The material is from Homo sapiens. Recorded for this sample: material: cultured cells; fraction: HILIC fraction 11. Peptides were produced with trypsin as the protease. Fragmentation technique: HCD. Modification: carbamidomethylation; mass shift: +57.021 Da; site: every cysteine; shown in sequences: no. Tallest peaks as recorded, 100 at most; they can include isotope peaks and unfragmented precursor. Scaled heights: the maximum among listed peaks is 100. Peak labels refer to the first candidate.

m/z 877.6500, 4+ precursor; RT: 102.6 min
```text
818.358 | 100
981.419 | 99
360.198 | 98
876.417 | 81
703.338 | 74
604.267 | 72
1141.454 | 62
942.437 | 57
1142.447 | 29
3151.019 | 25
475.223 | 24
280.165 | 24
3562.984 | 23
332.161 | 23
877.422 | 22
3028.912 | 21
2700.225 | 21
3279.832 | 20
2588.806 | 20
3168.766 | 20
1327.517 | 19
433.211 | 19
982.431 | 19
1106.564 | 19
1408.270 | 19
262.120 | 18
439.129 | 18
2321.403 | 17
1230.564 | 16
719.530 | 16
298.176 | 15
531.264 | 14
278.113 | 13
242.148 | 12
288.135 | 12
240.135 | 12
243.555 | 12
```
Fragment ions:
818.358,y7
981.419,y8
360.198,y3
703.338,y6
604.267,y5
1141.454,y9
475.223,y4
280.165,internal-PVT-H2O
332.161,b3
1327.517,y10
439.129,internal-CYD
298.176,internal-PVT
278.113,internal-NY
288.135,internal-TW
Candidates, best first:
1. SMLLNYQHHWIVDNMPVTWCYDVEDGQR at M+1: 70%
2. SMLLN(+0.98)YQHHWIVDNMPVTWCYDVEDGQR: 5%
3. SMLLNYQHHWIVDN(+0.98)MPVTWCYDVEDGQR: 5%
Protein's organism: Homo sapiens